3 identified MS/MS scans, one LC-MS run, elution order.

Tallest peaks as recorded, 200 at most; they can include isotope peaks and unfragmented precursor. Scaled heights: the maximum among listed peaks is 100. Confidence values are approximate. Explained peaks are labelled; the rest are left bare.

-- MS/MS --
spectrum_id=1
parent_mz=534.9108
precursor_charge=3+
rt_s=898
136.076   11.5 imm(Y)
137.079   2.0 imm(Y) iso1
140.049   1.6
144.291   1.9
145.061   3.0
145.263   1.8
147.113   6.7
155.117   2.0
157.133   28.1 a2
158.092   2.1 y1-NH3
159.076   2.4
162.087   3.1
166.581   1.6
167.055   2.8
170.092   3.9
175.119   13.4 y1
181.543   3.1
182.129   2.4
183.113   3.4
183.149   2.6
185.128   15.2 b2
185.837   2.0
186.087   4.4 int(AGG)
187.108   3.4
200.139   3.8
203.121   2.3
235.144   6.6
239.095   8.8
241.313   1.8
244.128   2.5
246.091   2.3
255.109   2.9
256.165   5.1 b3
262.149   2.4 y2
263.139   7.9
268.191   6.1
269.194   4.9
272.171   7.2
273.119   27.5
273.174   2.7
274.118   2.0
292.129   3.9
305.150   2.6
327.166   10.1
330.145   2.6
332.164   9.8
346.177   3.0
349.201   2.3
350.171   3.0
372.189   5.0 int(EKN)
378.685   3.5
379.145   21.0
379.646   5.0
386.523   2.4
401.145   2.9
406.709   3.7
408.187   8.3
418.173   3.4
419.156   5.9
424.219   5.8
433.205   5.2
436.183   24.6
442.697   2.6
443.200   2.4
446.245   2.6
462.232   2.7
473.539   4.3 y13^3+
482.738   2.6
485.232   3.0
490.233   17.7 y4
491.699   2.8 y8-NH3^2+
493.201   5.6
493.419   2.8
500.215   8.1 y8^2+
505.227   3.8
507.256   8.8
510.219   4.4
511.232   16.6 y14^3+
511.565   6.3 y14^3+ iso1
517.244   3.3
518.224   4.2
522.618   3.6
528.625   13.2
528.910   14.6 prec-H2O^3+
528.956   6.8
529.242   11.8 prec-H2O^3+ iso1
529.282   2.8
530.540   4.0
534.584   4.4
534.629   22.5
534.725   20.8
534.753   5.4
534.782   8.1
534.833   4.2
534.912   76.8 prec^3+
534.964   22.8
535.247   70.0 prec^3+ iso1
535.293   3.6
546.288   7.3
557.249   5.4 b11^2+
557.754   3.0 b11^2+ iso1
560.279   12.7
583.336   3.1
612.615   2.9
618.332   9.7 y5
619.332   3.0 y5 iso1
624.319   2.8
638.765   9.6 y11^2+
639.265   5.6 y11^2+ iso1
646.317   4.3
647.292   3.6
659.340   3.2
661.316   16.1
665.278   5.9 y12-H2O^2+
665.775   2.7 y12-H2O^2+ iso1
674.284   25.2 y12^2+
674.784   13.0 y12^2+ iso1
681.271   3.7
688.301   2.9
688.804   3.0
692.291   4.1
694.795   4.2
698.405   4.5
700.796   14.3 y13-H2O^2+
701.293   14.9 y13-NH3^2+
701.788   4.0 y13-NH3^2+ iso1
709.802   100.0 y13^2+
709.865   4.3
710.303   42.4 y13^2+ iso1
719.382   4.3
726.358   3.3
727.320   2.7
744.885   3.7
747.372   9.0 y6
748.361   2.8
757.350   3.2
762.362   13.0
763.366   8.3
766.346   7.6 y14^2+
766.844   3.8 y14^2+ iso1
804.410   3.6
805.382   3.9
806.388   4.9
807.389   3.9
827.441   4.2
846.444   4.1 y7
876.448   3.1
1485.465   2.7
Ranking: {"ALAAGGYDVEKNNSR, carrying a calcium ion in place of two protons (+37.947 Da) at an undetermined site": "90%"}
Protein: Histone H1.5 (H1-5, P16401); Measured neutral mass: 1601.711 Da

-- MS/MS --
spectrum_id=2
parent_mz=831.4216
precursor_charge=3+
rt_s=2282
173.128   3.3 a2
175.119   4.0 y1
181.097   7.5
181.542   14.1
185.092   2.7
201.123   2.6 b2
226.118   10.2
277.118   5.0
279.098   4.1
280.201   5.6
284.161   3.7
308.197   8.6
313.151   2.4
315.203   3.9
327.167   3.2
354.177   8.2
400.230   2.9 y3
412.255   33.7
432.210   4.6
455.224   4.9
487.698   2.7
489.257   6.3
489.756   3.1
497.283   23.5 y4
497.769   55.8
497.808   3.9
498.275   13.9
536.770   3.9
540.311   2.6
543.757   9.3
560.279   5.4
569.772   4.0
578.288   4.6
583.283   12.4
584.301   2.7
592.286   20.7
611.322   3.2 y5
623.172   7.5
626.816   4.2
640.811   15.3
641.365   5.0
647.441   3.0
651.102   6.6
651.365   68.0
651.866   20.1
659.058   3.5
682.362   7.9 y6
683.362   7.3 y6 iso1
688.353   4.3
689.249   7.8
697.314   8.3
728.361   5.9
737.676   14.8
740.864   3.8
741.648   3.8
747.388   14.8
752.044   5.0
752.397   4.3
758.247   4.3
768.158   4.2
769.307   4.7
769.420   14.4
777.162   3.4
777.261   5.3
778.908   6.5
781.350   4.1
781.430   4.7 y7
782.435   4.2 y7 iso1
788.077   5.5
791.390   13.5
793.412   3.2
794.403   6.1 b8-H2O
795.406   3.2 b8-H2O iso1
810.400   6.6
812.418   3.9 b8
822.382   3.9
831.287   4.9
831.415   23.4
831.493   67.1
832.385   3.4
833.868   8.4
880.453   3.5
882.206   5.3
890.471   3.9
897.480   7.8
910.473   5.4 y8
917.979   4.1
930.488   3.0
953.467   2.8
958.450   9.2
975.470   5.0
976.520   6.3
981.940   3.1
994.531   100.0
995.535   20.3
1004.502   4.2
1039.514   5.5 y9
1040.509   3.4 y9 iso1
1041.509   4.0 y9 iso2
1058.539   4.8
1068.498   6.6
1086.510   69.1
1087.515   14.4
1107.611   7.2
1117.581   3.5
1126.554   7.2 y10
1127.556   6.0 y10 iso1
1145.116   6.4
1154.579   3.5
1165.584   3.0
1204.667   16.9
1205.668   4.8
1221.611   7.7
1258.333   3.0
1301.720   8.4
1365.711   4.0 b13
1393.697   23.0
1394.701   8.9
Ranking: {"TVPQTN(deam)GLLSPQQSEEVANPPQR isolated at M+1": "85%"}
Chemical formula: C105H171N31O39; Bonds covered: 11 of 22; Protein: Eomesodermin homolog (EOMES, O95936); Measured neutral mass: 2491.243 Da (M+1 peak)

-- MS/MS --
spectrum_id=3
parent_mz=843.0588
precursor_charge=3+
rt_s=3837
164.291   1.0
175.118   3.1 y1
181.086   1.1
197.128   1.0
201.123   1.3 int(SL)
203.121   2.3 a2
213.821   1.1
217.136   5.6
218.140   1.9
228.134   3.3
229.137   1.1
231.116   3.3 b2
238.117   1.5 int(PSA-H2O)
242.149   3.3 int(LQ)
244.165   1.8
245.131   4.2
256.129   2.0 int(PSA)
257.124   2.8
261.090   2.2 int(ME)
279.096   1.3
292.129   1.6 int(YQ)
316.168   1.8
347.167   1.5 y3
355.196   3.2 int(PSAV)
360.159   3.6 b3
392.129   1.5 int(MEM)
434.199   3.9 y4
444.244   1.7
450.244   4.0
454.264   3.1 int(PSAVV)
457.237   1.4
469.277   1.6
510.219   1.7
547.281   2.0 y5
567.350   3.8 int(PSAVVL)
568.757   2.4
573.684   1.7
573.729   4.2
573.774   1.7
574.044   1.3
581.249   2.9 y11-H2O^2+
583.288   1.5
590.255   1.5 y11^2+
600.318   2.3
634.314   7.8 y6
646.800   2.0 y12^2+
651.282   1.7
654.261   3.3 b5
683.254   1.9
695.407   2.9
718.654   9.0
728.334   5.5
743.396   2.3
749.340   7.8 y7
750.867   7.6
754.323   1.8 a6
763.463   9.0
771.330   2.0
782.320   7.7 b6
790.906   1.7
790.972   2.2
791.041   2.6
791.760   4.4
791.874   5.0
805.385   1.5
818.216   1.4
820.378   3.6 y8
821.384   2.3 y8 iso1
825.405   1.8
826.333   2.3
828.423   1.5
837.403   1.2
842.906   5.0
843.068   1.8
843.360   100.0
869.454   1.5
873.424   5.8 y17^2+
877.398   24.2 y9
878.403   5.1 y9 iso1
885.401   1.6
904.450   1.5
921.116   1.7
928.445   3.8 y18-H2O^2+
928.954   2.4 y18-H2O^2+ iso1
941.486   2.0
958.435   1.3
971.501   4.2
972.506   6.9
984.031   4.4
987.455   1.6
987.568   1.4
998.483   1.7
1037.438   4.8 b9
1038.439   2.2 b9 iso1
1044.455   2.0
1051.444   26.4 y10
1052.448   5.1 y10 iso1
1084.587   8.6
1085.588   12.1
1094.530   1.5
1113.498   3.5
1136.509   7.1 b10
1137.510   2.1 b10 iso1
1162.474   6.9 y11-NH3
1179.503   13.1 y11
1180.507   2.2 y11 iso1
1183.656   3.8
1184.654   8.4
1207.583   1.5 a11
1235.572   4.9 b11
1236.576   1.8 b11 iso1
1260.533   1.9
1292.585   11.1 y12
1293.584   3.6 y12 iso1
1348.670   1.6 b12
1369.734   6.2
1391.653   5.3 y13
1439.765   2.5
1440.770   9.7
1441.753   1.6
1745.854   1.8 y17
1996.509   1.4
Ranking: {"VMEMYQPSAVVLQC(pam)GADSLSGDR": "90%"}
Chemical formula: C105H171N29O37S3; Bonds covered: 17 of 22; Protein: Histone deacetylase 2 (HDAC2, Q92769); Measured neutral mass: 2526.155 Da

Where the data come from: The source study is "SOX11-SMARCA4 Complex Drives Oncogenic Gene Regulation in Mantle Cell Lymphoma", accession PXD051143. The sample was prepared from Homo sapiens. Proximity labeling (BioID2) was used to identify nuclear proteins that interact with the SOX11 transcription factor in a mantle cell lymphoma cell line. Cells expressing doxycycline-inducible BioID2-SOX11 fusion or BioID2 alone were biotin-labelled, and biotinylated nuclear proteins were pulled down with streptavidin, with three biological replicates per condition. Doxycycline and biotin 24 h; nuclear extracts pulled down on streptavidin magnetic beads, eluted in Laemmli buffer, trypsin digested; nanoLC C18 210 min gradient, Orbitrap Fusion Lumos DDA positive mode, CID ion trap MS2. Sample details: strain: JVM2; material: nuclear protein extract; genotype: BioID2 only (control); treatment: doxycycline 0.1 ug/mL and biotin 50 uM; time: 24 h; extract: streptavidin pull-down of biotinylated proteins. The proteins had been digested by trypsin. For these measurements the instrument was Orbitrap Fusion Lumos and fragmentation was done by HCD.